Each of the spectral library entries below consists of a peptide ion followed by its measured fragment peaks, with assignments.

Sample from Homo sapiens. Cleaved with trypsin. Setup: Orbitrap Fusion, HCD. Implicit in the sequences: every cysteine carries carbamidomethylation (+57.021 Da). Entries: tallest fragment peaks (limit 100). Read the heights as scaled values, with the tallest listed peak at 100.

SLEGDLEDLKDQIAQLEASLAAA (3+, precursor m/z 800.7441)
102.0549	10% [E immonium],
112.0507	27%,
115.0864	16%,
120.0805	15%,
121.1008	7%,
123.0803	20%,
129.1021	15%,
136.0619	13%,
136.0755	16%,
143.0813	19% [y2-H2O],
147.1012	7%,
152.0569	29%,
153.0545	9%,
161.0922	69% [y2],
169.0856	8%,
173.1286	100% [a2],
173.4867	71%,
173.4958	10%,
179.1070	8%,
183.0764	9%,
185.1282	8%,
200.1028	12%,
201.1233	54% [b2],
226.1804	47%,
232.1293	13% [y3],
243.1340	18%,
243.2431	13%,
244.1909	10%,
270.1084	9%,
313.1879	9% [QIA internal],
314.1706	16% [LEA internal],
330.1662	14% [b3],
343.1981	7% [ASLA internal],
359.1184	10%,
371.1920	11% [QLE internal],
383.1933	15%,
385.1832	9%,
398.2534	16%,
401.2029	8% [LEAS internal],
415.1829	8% [LEGD internal],
438.2469	9%,
442.2308	15% [AQLE internal],
454.2278	7%,
459.1337	9%,
484.2035	11% [b5-H2O],
502.2166	11% [b5],
509.9233	7%,
511.2518	8%,
513.2663	7%,
552.6063	9%,
600.2994	8%,
615.2979	12% [b6],
617.3027	9%,
633.3205	8%,
672.3205	17% [b12(2+)],
684.3710	15%,
708.3975	8%,
728.3477	10%,
728.8615	18% [b13(2+)],
744.3397	12% [b7],
764.3802	18% [b14(2+)],
772.3334	9%,
772.8942	10%,
784.8939	7%,
785.3940	12%,
797.4520	9%,
798.3043	8%,
819.9008	8% [b15-NH3(2+)],
828.4083	39% [b15(2+)],
828.9106	44% [b15(2+)+i],
836.4389	10%,
849.9194	10%,
859.3628	8% [b8],
868.4240	7%,
868.7073	9%,
876.4415	13% [b16-NH3(2+)],
884.9456	25% [b16(2+)],
885.4482	41% [b16(2+)+i],
913.4825	7%,
919.9446	11%,
926.1899	9%,
926.4897	8% [y10-H2O],
940.4811	8%,
940.9634	8% [b17-NH3(2+)],
949.4772	11% [b17(2+)],
949.9797	31%,
954.4428	10% [b9-H2O],
972.4559	17% [b9],
984.9887	9% [b18(2+)],
1019.5060	9% [b19-H2O(2+)],
1019.9997	23% [b19-NH3(2+)],
1026.5581	9%,
1028.5092	8% [b19(2+)],
1042.5271	8%,
1100.5494	9% [b10],
1343.6279	11% [b12],
1456.7135	19% [b13],
1527.7435	7% [b14],
1949.6873	7%,
1949.9874	8%
Est. probability: 99%

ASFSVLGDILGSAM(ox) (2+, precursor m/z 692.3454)
112.0503	14%,
113.0597	9%,
115.0752	7%,
120.0807	51% [F immonium],
123.0802	9%,
131.0700	15%,
133.0860	56%,
136.0617	10%,
136.0755	13%,
145.0972	35%,
147.1016	29%,
152.0567	42%,
166.0462	7%,
166.0533	82% [y1],
166.0859	6%,
169.0856	13%,
173.0922	23% [y2-CH4SO],
173.1280	7%,
173.4849	52%,
173.4945	36%,
177.1121	18%,
182.0811	10%,
183.1016	7%,
201.1233	6%,
203.1281	10%,
213.1120	6%,
219.1341	8%,
221.1379	7%,
237.0903	39% [y2],
239.1490	13%,
244.0929	7%,
262.1026	8%,
273.1600	14%,
287.1751	6%,
288.1334	11% [b3-H2O],
309.1549	7%,
315.1436	6%,
324.1231	23% [y3],
327.2012	9%,
363.1339	26% [y4-H2O],
371.2276	11% [ILGS internal],
375.1661	14% [b4-H2O],
375.2048	20%,
381.1438	88% [y4],
386.2432	9%,
393.1775	14% [b4],
419.2270	6%,
430.2332	9%,
446.2412	13%,
456.2242	17%,
464.2510	12% [a5],
474.2342	55% [b5-H2O],
476.2171	8% [y5-H2O],
492.2452	31% [b5],
494.2283	73% [y5],
515.2867	7%,
516.2860	12%,
559.2762	9%,
569.3081	9%,
577.3353	8% [a6],
587.3214	34% [b6-H2O],
596.3069	9%,
605.3305	27% [b6],
607.3124	31% [y6],
614.3178	9%,
647.3436	9%,
648.3473	9%,
662.3514	7% [b7],
672.8954	11%,
675.3327	9%,
683.8421	12%,
684.5919	8%,
722.3380	8% [y7],
747.0203	6%,
761.3516	17% [y8-H2O],
777.3777	27% [b8],
779.3600	94% [y8],
801.4142	6%,
807.9221	8%,
828.4144	8%,
872.4529	15% [b9-H2O],
874.4357	9% [y9-H2O],
876.3554	16%,
890.4669	25% [b9],
892.4455	100% [y9],
949.3912	18%,
949.8892	39%,
950.3914	55%,
985.5372	16% [b10-H2O],
991.5102	11% [y10],
1003.5479	24% [b10],
1017.5288	16%,
1060.5591	9% [b11],
1078.5446	9% [y11],
1098.5961	6%,
1129.5808	10% [b12-H2O],
1147.5991	9% [b12],
1164.5892	13%,
1200.6284	15% [b13-H2O],
1218.6350	6% [b13]
Est. probability: 99%

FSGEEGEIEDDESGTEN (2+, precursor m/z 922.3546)
102.0550	27% [E immonium],
112.0506	43%,
120.0807	24% [F immonium],
126.0548	9%,
133.0608	61% [y1],
136.0618	18%,
138.0550	15%,
141.0658	13% [GT-H2O internal],
152.0567	32%,
159.0761	10% [GT internal],
173.4881	62%,
186.0764	15%,
187.0714	21% [GE internal],
199.0714	12%,
207.1128	10% [a2],
213.0871	13% [TE-H2O internal],
214.0711	10%,
226.0822	20%,
227.0665	50%,
228.0979	27%,
231.0976	34% [TE internal],
235.1078	16% [b2],
244.0928	100% [y2-H2O],
245.0766	17% [y2-NH3],
259.0928	11% [EE internal],
262.1035	36% [y2],
270.1084	17% [GTE-H2O internal],
274.1057	14% [SGE internal],
274.1165	14% [b3-H2O],
288.1189	10% [GTE internal],
298.1036	11% [GEE-H2O internal],
316.1137	27% [GEE internal],
339.1301	15%,
342.0932	8% [EDD-H2O internal],
345.1405	10% [y3-H2O],
357.1405	33%,
360.1032	17% [EDD internal],
362.1083	15%,
363.1508	17% [y3],
375.1496	20% [ESGT internal],
385.1338	14%,
393.1766	16% [a4],
402.1618	21% [y4-H2O],
403.1415	15% [y4-NH3],
420.1719	15% [y4],
421.1724	32% [b4],
429.1989	11% [EGEI internal],
432.2091	43%,
471.1366	10%,
472.1667	11%,
489.1476	9% [EDDE internal],
489.1945	22% [y5-H2O],
502.1779	11%,
505.1956	10%,
507.2053	36% [y5],
522.2213	10% [a5],
532.2053	11% [b5-H2O],
550.2158	31% [b5],
569.1850	8%,
571.2006	18%,
576.1802	8%,
587.1948	18%,
589.2130	24%,
601.2109	11%,
602.2305	11%,
605.2108	8%,
607.2371	11% [b6],
636.2499	12% [y6],
684.2874	10%,
691.2593	10%,
698.2286	19%,
700.2593	9%,
702.2974	16%,
708.2814	12% [a7],
716.2366	33%,
718.2687	33% [b7-H2O],
734.2498	20% [y7-NH3],
736.2786	67% [b7],
804.3500	10%,
821.3662	15% [a8],
827.2708	10%,
829.3192	13%,
831.3486	30% [b8-H2O],
845.2795	15%,
848.2950	9% [y8-H2O],
849.3627	50% [b8],
863.2925	11%,
958.3683	8%,
959.3334	10%,
960.4101	11%,
975.3564	22%,
977.3478	8%,
978.4158	24%,
995.3442	14% [y9],
1090.4209	8% [y10-H2O],
1093.4238	11% [b10],
1108.4231	10% [y10],
1190.4497	10% [b11-H2O],
1208.4535	16% [b11],
1337.4945	11% [b12]
Est. probability: 99%